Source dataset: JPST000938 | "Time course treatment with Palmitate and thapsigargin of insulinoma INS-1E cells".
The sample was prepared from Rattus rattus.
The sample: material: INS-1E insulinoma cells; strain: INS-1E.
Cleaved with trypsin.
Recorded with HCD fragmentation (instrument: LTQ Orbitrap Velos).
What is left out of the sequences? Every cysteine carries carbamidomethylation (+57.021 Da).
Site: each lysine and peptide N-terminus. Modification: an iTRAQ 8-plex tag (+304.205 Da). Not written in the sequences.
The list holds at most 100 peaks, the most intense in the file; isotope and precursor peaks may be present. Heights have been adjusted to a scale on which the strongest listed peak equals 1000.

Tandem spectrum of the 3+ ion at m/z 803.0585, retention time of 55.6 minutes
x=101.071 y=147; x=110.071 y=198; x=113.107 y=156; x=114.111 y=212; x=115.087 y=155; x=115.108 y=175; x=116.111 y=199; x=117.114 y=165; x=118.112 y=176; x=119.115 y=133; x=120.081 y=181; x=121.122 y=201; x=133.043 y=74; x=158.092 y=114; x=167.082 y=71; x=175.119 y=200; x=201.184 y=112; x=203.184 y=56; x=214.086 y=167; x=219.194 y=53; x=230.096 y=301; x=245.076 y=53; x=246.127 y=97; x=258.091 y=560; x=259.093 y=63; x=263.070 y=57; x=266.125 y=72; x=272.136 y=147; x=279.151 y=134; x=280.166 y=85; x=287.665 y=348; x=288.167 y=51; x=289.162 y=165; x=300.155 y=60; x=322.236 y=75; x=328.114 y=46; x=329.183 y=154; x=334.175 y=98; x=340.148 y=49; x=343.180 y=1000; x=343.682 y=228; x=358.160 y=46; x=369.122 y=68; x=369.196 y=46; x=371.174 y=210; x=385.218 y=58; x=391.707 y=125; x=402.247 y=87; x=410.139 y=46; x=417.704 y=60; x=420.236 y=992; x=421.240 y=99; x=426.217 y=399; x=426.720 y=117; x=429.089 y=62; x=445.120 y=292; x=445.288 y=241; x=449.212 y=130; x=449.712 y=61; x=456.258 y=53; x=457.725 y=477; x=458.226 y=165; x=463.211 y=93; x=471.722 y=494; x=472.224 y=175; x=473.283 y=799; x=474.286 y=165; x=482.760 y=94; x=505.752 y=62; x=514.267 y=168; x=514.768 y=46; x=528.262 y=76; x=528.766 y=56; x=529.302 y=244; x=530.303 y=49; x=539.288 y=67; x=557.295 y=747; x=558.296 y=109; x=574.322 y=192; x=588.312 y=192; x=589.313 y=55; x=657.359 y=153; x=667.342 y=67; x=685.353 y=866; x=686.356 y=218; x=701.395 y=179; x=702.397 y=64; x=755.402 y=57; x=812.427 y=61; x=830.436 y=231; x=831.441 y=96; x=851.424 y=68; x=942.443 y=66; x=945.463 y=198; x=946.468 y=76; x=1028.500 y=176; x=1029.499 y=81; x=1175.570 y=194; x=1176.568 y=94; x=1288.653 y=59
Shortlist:
1) DHQPCIIFM[+15.9949]DEIDAIGGR, 99%
Modifications: oxidation on M9 | Elemental formula: C96[13C]7H163N28[15N]O33S2 | Calculated monoisotopic mass: 2406.1615 Da | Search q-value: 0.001 | From protein: 26S proteasome regulatory subunit 10B (Psmc6, A6KDZ6) | Protein positions: 238-255 | Precursor neutral mass: 2406.154 Da
Identified fragments: b3++ at 343.180 | b1 at 420.236 | b3 at 685.353 | y5 at 473.283 | b2 at 557.295 | internal PC at 258.091 | b5++ at 471.722 | internal PC-CO at 230.096 | a2 at 529.302 | y8 at 830.436 | b3++ 13C at 343.682 | b3 13C at 686.356 | tag reporter at 114.111 | internal PCI at 371.174 | tag reporter at 121.122 | y1 at 175.119 | tag reporter at 116.111 | y9 at 945.463 | imm. H at 110.071 | y11-CH4SO at 1175.570 | y6 at 588.312 | y7 at 701.395 | tag reporter at 118.112 | y10-CH4SO at 1028.500 | tag reporter at 115.108 | b5++ 13C at 472.224 | y3 at 289.162 | y5 13C at 474.286 | tag reporter at 117.114 | tag reporter at 113.107 | a3 at 657.359 | y3-NH3 at 272.136 | imm. Q at 101.071 | b2++ at 279.151 | tag reporter at 119.115 | b4++ at 391.707 | y1-NH3 at 158.092 | b2 13C at 558.296 | b1 13C at 421.240 | b3-H2O++ at 334.175 | y8 13C at 831.441 | y11-CH4SO 13C at 1176.568 | b5-NH3++ at 463.211 | y4 at 402.247 | y10-CH4SO 13C at 1029.499 | b6++ at 528.262 | y9 13C at 946.468 | imm. C(cam) at 133.043 | internal HQ at 266.125 | b2-H2O at 539.288 | b3-H2O at 667.342 | b5 at 942.443 | y7 13C at 702.397 | internal PC 13C at 259.093 | y8-H2O at 812.427 | internal IDA at 300.155 | y12-CH4SO at 1288.653 | y4-NH3 at 385.218 | internal M[+15.9949]D at 263.070 | b6++ 13C at 528.766 | y6 13C at 589.313 | internal DE at 245.076 | y5-NH3 at 456.258 | a2 13C at 530.303 | internal DEI-H2O at 340.148 | internal FM[+15.9949]D at 410.139 | internal DEI at 358.160